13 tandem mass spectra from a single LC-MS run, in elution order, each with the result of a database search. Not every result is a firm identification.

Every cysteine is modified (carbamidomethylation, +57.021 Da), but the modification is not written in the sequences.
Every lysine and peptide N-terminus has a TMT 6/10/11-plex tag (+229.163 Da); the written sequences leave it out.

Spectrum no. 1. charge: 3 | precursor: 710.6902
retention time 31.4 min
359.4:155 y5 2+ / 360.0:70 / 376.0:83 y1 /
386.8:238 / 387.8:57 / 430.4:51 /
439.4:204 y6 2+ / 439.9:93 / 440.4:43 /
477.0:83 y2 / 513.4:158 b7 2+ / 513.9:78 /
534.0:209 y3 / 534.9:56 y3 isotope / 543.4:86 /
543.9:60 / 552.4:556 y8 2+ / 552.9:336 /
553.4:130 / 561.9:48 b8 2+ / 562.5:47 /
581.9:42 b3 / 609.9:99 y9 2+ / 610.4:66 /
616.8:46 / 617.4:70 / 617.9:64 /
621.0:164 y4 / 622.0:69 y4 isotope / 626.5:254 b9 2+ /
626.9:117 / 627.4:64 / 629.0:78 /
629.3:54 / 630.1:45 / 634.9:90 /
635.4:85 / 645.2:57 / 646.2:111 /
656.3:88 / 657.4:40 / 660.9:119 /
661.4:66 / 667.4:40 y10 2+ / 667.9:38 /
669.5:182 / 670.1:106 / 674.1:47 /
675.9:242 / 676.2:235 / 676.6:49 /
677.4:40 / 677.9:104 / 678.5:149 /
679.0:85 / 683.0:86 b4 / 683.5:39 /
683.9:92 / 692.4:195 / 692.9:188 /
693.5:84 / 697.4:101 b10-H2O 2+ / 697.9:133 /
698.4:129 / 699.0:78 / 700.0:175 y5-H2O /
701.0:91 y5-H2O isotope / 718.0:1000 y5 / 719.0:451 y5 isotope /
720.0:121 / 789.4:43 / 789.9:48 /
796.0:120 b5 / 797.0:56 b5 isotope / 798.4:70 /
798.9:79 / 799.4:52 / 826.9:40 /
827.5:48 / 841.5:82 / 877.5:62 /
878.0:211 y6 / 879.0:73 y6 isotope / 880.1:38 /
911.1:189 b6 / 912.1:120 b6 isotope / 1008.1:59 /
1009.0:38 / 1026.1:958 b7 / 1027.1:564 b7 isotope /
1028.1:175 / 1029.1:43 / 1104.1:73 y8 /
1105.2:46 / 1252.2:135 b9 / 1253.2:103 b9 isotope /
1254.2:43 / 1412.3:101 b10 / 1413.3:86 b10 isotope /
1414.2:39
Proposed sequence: HSQTIDDPQ[+0.9840]CPSGTK [fair]; HSQ[+0.9840]TIDDPQCPSGTK [speculative]
Localization is not certain.
Protein's organism: Homo sapiens

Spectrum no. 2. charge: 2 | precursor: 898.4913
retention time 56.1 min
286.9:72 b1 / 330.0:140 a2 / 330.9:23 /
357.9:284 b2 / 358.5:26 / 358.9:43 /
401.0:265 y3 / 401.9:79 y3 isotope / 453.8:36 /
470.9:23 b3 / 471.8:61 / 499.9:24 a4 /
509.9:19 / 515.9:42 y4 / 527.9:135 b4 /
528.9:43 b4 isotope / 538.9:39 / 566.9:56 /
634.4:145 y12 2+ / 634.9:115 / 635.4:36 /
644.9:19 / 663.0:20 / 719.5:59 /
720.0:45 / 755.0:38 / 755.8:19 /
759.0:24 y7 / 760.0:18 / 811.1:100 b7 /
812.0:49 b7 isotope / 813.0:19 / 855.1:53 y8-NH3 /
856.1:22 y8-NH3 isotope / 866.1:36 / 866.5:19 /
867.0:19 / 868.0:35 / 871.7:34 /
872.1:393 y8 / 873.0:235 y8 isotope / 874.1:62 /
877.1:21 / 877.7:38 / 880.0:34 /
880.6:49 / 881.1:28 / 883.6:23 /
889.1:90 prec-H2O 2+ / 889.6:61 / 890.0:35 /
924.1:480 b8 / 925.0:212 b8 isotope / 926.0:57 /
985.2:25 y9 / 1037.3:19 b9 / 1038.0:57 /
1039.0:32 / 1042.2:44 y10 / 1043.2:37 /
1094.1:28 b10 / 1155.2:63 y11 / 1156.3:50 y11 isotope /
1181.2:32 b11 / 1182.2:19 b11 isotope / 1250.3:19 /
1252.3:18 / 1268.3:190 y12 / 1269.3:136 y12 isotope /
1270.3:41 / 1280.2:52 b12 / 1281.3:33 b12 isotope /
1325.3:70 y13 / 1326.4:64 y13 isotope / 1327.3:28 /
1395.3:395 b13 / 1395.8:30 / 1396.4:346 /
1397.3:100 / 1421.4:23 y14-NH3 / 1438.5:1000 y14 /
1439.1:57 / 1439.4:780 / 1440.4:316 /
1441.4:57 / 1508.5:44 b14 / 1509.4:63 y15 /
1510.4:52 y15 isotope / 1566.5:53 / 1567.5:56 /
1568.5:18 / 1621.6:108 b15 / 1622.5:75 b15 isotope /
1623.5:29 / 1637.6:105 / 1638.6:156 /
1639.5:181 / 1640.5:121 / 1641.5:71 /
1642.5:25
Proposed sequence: GAP[+15.9949]GP[+15.9949]P[+15.9949]GLP[+15.9949]GSVDLLR [good]
Modifications: oxidation on P3, oxidation on P5, oxidation on P6 and oxidation on P9; Elemental formula: C75[13C]4H131N20[15N]O26; Error: +0.1 ppm; Bond coverage: 15 of 15; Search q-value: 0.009; Protein's organism: Homo sapiens

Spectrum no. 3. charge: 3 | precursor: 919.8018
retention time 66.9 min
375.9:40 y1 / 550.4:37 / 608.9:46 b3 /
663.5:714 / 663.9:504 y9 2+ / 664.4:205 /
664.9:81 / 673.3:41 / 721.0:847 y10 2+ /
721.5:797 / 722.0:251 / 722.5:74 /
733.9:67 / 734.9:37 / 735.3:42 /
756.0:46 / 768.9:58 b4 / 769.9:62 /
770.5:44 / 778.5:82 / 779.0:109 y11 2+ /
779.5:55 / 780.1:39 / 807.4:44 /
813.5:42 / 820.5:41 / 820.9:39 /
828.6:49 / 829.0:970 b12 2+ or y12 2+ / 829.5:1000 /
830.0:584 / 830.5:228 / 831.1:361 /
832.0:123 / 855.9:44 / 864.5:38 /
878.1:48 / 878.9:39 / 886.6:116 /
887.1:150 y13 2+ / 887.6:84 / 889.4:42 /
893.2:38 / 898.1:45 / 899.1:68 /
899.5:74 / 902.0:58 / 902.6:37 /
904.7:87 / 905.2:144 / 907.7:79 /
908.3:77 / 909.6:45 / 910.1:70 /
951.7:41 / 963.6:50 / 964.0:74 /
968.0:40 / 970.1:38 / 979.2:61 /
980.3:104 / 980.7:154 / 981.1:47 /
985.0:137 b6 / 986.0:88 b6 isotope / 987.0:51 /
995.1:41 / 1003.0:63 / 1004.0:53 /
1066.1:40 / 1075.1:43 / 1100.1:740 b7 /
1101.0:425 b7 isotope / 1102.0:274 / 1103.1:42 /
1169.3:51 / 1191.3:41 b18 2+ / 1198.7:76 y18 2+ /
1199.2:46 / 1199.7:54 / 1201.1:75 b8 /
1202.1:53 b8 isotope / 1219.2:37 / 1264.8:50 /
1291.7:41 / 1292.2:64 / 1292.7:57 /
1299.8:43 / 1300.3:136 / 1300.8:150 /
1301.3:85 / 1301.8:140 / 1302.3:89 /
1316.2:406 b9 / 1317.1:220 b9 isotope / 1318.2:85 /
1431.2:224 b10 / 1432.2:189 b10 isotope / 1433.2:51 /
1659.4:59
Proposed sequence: MTFCSEN[+0.9840]TDDLLLRPTQEK [good]
Modifications: deamidation on N7; Elemental formula: C112[13C]8H195N27[15N]2O40S2; Error: +2.5 ppm; Bond coverage: 9 of 18; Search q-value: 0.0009; Protein's organism: Homo sapiens

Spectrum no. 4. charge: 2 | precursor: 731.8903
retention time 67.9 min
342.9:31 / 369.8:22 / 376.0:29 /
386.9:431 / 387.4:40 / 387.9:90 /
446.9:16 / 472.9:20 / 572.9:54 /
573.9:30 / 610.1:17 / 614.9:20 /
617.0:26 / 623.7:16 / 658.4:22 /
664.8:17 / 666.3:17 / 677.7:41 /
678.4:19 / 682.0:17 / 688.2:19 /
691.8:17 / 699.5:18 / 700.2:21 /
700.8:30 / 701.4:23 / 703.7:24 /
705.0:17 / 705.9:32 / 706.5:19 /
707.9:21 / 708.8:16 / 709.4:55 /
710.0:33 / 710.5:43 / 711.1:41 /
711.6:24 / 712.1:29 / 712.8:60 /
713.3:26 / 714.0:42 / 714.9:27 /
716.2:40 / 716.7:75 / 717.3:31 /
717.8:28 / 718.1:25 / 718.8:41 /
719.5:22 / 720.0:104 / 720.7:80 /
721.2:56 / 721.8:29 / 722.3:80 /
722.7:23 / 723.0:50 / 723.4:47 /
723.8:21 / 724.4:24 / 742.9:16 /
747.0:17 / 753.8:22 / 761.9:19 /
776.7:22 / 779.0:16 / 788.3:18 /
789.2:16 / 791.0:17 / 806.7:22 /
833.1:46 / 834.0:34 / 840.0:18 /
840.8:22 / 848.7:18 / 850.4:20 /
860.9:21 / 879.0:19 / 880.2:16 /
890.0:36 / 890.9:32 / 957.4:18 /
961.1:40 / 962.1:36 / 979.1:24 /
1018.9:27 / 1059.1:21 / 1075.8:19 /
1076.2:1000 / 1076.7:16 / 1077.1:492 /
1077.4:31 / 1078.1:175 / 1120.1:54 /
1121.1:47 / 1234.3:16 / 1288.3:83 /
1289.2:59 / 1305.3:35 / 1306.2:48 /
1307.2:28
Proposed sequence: none found

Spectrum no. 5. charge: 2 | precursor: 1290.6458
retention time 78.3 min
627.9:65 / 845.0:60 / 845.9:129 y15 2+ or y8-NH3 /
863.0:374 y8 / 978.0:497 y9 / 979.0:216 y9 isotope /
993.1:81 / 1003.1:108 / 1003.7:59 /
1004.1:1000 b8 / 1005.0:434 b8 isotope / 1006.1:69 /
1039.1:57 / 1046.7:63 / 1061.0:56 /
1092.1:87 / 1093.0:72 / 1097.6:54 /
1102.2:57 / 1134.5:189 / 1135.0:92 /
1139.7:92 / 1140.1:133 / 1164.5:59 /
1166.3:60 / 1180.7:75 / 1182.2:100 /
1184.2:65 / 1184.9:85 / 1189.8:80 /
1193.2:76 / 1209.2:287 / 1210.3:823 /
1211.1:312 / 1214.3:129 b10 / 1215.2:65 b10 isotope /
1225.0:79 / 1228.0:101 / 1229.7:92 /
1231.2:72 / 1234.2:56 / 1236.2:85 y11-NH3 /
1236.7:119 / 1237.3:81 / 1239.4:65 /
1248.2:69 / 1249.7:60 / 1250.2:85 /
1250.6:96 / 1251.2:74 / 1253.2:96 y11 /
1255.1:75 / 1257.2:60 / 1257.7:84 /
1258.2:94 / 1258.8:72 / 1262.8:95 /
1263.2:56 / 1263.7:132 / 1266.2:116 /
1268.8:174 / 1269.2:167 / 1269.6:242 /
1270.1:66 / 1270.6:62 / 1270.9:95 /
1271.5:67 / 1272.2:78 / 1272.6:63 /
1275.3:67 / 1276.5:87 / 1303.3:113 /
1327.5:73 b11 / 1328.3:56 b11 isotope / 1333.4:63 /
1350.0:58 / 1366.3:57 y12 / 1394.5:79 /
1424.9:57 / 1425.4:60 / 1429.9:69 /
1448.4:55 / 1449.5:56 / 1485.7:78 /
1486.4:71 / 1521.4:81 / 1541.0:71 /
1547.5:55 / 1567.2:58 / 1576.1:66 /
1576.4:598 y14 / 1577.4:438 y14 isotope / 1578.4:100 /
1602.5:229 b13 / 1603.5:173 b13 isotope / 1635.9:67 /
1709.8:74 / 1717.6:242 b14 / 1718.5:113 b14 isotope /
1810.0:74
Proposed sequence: VVISGFGDPLICDN[+0.9840]QVSTGDTR [speculative]

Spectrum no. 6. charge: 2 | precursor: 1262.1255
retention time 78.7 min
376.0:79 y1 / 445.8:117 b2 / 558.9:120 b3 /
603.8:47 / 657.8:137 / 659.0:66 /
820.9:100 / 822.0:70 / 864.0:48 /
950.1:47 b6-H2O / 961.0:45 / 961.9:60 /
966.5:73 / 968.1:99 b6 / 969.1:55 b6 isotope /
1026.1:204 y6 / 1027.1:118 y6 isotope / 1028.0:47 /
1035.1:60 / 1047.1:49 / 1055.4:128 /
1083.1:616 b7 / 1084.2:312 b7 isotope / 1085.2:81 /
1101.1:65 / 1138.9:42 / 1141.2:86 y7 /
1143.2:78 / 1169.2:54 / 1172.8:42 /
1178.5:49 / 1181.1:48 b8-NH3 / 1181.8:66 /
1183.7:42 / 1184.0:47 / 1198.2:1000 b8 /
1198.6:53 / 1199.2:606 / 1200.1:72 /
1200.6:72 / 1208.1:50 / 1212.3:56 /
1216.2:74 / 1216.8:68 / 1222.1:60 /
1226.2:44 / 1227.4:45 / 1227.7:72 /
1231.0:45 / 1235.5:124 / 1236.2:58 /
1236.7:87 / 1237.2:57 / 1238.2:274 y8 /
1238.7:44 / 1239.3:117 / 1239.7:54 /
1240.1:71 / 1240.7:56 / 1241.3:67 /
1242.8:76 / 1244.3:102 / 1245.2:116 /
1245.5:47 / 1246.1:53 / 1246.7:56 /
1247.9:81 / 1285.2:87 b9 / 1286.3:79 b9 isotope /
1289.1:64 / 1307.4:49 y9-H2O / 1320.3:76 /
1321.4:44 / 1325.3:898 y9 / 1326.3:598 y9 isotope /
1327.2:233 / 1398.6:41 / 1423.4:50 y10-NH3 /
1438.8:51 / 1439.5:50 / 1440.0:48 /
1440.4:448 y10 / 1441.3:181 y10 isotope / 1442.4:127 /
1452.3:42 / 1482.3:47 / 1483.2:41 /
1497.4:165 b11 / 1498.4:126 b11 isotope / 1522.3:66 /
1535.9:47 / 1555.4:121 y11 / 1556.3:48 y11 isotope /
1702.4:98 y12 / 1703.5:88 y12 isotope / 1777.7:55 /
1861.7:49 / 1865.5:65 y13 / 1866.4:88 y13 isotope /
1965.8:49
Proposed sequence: TDLVYFDN[+0.9840]SPDYCVLDK [firm]
Modifications: deamidation on N8; Elemental formula: C108[13C]8H173N21[15N]2O37S; Error: +2.8 ppm; Bond coverage: 11 of 16; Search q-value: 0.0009; Protein's organism: Homo sapiens

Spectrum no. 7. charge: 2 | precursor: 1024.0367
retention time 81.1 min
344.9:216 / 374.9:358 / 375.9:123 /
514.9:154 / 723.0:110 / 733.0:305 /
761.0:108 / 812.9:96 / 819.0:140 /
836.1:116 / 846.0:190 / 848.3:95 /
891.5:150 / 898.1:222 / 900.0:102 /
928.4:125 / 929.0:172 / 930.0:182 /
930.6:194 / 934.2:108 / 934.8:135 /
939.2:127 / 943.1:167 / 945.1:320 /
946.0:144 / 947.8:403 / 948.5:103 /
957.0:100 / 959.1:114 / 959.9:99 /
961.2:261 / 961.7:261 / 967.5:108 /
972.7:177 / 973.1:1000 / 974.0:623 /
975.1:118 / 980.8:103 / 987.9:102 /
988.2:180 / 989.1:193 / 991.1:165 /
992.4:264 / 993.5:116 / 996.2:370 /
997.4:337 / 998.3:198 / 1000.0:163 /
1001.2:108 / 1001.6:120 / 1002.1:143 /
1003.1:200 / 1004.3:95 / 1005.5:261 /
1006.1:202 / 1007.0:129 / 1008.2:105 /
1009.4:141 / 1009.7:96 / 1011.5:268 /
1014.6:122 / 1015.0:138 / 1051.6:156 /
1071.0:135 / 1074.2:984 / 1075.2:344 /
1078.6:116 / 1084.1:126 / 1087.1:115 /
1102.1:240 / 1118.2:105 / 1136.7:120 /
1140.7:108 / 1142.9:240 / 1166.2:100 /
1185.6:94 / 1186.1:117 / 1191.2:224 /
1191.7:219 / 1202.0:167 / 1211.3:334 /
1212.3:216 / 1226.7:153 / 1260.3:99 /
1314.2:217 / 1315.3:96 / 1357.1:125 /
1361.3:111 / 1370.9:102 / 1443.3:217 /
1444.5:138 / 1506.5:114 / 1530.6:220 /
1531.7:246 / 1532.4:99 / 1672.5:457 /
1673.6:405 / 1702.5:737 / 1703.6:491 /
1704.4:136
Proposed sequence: unidentified

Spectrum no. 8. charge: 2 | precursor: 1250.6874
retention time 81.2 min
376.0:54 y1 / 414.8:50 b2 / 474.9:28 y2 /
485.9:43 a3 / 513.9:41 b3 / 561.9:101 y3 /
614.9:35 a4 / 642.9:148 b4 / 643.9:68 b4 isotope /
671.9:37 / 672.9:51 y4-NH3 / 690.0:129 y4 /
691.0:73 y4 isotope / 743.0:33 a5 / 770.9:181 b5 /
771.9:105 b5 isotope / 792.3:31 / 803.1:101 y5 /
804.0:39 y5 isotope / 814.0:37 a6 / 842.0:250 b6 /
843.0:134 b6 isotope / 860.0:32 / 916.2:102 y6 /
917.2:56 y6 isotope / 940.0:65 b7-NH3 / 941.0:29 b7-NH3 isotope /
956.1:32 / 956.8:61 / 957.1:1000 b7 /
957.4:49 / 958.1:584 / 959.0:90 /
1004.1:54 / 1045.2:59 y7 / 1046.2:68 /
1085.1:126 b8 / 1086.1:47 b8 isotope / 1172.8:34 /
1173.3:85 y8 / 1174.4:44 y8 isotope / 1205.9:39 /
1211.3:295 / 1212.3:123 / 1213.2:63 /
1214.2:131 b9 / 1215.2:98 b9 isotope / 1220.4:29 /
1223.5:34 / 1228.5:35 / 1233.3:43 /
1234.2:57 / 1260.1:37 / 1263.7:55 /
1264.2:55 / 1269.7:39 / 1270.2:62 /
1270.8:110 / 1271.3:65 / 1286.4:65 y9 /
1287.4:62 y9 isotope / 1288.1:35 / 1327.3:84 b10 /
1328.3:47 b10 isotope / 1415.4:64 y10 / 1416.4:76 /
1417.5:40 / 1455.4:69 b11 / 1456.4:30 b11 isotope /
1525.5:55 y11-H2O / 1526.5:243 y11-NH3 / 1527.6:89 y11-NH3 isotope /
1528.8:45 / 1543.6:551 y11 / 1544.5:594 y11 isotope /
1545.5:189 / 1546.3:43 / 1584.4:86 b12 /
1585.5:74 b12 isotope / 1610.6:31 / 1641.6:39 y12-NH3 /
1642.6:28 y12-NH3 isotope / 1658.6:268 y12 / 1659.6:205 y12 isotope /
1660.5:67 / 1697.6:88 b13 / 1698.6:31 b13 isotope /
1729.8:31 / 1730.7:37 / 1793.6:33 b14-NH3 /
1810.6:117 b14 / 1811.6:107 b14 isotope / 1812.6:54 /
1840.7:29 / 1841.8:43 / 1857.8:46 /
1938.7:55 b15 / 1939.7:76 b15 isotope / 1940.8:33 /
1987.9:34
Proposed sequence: GQVEQAN[+0.9840]QELQELIQSVK [fair]; GQVEQANQ[+0.9840]ELQELIQSVK [speculative]
Localization is not certain.
Protein's organism: Homo sapiens

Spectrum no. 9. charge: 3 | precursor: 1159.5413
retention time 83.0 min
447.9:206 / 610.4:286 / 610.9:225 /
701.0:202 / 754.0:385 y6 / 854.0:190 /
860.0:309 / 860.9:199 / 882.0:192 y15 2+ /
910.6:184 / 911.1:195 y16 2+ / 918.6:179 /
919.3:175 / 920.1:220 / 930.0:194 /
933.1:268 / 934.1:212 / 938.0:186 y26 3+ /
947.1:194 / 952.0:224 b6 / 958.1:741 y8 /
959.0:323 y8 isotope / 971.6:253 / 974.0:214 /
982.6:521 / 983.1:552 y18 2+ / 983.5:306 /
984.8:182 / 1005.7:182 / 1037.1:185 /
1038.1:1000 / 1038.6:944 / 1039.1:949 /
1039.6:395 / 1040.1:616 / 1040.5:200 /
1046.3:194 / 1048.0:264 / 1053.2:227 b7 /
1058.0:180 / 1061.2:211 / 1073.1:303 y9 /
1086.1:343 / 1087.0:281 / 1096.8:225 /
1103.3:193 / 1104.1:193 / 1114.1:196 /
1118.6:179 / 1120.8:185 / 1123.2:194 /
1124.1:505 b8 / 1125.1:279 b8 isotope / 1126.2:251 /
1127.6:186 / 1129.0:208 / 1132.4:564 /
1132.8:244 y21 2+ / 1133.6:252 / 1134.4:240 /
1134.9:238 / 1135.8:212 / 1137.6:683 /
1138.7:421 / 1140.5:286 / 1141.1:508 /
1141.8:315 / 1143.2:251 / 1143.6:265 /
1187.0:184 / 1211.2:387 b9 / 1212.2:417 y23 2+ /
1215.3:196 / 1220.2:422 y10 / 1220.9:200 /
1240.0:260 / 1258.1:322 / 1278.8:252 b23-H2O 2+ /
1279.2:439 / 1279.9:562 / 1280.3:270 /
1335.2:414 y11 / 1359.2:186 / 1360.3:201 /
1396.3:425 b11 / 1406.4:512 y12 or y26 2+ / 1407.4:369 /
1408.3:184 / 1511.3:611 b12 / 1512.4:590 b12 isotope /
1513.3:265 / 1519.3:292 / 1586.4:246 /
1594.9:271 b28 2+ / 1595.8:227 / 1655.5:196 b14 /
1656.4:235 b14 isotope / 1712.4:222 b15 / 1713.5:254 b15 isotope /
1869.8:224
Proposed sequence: EGTFCQTASGQDGSGPFLADFN[+0.9840]GFSHLELR as its M+1 isotope [good]; EGTFCQTASGQ[+0.9840]DGSGPFLADFNGFSHLELR as its M+1 isotope [speculative]
Modifications: deamidation on N22; Elemental formula: C149[13C]4H224N39[15N]O51S; Bond coverage: 15 of 29; Protein's organism: Homo sapiens

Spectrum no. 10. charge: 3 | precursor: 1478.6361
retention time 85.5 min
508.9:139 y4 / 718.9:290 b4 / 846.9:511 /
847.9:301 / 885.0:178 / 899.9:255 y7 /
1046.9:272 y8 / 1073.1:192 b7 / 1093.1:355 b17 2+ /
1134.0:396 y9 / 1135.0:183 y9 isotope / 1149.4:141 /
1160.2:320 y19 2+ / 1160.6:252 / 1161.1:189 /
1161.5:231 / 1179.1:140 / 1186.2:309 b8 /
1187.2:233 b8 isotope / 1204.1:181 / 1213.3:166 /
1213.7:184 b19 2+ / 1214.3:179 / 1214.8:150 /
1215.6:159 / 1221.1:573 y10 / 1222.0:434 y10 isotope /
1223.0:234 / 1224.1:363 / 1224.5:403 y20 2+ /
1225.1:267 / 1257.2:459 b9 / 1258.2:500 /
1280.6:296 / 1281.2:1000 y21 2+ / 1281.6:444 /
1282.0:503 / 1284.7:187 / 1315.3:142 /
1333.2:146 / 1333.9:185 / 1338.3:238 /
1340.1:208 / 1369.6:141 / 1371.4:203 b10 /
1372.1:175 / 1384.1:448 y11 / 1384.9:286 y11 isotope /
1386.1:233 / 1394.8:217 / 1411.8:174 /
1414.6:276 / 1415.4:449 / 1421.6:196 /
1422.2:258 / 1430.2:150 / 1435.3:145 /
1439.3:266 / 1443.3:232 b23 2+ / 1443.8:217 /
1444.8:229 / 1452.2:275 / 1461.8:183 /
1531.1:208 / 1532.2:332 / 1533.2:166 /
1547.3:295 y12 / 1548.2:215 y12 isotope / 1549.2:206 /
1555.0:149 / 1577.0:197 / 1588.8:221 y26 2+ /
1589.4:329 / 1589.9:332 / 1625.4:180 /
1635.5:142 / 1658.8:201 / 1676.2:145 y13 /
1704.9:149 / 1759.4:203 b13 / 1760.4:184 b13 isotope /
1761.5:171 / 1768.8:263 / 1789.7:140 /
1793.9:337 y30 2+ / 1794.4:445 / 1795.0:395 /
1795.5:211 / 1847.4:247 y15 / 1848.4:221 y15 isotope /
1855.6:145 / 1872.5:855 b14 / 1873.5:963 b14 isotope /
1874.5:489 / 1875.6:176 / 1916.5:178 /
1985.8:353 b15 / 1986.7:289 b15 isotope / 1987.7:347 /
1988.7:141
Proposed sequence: DCVDQPELANCDLILQAQLCGNEYYSSFCCASCSR as its M+1 isotope [good]
Modifications: only the fixed ones; Elemental formula: C179[13C]4H283N50[15N]O65S6; Bond coverage: 21 of 34; Protein's organism: Homo sapiens

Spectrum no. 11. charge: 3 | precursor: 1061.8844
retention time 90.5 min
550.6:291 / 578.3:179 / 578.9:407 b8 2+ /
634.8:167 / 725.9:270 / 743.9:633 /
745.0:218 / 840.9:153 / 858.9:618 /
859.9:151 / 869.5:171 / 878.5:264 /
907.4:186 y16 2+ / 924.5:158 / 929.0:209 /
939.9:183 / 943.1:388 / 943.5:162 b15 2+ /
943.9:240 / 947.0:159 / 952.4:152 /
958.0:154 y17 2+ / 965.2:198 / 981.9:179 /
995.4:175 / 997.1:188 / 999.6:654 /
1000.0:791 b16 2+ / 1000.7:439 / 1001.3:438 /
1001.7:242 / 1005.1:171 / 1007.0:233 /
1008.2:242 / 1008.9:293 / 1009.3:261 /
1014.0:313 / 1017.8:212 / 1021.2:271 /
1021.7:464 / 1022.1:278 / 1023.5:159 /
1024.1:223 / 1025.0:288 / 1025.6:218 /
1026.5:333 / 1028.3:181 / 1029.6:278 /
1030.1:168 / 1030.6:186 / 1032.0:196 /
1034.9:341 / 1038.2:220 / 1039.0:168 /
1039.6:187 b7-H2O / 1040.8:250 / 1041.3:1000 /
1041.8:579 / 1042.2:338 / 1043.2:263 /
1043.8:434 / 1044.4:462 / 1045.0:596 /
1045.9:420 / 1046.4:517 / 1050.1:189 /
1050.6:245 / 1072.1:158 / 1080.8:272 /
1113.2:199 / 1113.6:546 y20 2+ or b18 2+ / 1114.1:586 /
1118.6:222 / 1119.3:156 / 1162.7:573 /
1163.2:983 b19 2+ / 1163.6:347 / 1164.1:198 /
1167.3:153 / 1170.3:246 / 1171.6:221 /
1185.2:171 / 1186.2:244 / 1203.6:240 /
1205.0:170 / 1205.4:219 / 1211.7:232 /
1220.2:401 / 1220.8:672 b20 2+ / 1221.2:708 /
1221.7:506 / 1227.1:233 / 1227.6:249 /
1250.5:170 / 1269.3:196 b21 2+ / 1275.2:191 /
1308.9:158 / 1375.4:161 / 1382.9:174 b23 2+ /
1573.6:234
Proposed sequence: REEEANVVLTGTVEEILNVDPVQHTY [firm]
Modifications: only the fixed ones; Elemental formula: C136[13C]4H224N35[15N]O48; Error: +0.5 ppm; Bond coverage: 9 of 25; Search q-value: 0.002; Protein's organism: Homo sapiens; Termini: one end was not made by the enzyme

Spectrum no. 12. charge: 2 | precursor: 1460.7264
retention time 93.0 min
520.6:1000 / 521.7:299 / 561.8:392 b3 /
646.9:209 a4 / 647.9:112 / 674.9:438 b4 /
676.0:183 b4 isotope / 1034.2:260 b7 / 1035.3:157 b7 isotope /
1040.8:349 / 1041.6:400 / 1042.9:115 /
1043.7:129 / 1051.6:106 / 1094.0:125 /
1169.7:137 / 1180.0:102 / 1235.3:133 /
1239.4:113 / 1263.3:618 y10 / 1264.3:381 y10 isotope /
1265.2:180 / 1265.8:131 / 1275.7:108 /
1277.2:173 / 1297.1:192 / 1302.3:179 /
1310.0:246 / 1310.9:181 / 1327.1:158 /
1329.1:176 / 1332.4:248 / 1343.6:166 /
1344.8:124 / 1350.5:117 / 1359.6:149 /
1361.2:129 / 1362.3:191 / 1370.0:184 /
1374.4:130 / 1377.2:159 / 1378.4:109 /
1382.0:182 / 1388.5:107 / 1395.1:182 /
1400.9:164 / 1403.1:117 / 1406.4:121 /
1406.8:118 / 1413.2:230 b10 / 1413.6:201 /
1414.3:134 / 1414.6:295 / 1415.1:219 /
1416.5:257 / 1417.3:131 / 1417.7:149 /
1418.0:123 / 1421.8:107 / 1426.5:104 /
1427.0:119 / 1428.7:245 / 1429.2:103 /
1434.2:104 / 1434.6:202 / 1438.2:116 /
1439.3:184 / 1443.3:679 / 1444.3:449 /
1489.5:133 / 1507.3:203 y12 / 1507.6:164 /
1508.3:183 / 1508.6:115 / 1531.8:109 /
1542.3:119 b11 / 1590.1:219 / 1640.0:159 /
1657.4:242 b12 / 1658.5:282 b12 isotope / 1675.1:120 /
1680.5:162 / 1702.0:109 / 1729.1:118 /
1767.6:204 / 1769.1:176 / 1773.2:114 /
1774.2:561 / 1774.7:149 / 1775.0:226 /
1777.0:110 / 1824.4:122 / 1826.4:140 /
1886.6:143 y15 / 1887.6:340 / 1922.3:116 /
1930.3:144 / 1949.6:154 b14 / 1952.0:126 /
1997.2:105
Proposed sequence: GFQIPYVTYDEDYEQLVEDIVR [speculative]

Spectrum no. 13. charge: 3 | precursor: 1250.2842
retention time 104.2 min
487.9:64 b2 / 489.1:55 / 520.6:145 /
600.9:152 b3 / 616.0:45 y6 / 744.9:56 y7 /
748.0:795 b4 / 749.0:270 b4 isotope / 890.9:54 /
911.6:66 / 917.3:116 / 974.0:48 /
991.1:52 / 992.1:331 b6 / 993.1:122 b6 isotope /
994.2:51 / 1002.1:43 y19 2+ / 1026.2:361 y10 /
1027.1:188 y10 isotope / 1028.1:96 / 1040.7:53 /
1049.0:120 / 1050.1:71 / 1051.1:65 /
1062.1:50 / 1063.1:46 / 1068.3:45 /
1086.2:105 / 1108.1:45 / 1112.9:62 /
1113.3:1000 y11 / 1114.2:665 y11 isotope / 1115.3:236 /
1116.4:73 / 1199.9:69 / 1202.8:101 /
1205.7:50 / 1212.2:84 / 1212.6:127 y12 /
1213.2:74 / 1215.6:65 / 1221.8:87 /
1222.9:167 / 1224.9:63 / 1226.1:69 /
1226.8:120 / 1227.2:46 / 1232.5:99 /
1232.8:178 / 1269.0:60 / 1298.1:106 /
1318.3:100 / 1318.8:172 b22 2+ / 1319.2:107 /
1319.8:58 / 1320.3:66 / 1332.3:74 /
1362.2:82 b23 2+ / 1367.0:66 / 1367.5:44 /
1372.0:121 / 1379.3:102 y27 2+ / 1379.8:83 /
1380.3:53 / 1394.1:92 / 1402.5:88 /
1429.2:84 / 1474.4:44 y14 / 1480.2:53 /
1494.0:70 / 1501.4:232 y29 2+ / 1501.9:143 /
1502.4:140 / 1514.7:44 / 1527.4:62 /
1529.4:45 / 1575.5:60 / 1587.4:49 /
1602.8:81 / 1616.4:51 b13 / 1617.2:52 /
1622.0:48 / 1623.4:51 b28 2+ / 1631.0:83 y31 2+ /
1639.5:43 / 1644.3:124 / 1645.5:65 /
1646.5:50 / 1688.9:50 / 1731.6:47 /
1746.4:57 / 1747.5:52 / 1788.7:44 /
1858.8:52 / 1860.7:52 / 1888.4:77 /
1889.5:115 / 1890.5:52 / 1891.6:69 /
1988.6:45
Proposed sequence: Q[+0.9840]ELFPFGPGQGDLELEDGDDFVSPALELSGALR [good]
Modifications: deamidation on Q1; Elemental formula: C165[13C]4H255N38[15N]O57; Error: -1.4 ppm; Bond coverage: 13 of 32; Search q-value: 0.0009; Protein's organism: Homo sapiens

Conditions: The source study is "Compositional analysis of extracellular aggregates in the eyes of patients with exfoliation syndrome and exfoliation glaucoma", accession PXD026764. The sample was taken from Homo sapiens. Lens capsule and aqueous humor from cataract surgery patients with exfoliation syndrome or exfoliation glaucoma were compared with cataract controls using TMT proteomics. The aim was to define the composition of exfoliation material and find biomarkers. Experimental condition: material: lens capsule; fraction: 23% acetonitrile elution step. Proteolysis: trypsin. Data were collected with CID fragmentation on Orbitrap Fusion. Expect fragment mass errors of up to 0.5 m/z.